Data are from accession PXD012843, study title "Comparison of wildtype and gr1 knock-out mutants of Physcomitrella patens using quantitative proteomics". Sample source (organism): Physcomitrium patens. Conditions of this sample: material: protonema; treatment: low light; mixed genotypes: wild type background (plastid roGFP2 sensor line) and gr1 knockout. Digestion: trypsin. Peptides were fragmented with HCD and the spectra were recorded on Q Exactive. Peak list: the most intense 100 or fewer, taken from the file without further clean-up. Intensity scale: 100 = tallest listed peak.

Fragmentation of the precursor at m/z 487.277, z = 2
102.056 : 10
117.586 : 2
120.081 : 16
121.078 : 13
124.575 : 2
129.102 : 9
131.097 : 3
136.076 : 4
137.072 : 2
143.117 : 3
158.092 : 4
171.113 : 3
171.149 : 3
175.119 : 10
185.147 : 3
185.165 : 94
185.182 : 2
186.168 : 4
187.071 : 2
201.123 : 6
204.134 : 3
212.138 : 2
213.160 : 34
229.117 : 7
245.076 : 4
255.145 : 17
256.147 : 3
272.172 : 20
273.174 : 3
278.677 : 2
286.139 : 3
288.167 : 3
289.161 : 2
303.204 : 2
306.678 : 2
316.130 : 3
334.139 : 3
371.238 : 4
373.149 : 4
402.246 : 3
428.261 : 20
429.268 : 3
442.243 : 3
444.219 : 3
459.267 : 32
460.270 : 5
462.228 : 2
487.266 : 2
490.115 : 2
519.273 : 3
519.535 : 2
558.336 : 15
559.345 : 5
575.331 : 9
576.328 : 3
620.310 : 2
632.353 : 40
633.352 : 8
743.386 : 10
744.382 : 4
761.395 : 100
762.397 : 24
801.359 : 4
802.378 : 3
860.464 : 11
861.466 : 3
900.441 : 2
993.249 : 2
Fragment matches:
175.119	y1
272.172	y2
371.238	y3
428.261	y4
575.331	y5
288.167	y5²⁺
632.353	y6
761.395	y7
860.464	y8
213.160	b2
158.092	y1-NH3
255.145	y2-NH3
743.386	y7-H2O
185.165	a2
187.071	internal EG
201.123	internal VE-CO
229.117	internal VE
286.139	internal VEG
316.130	internal EGF-H2O
334.139	internal EGF
102.056	immonium E
120.081	immonium F
186.168	a2 13C
256.147	y2-NH3 13C
273.174	y2 13C
429.268	y4 13C
633.352	y6 13C
762.397	y7 13C
861.466	y8 13C
ID: LVEGFGVPR, 99%
PTMs: none | Cleavages seen: 8 of 8 | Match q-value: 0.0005 | Precursor neutral mass: 972.539 Da | Order not shown by the fragments: none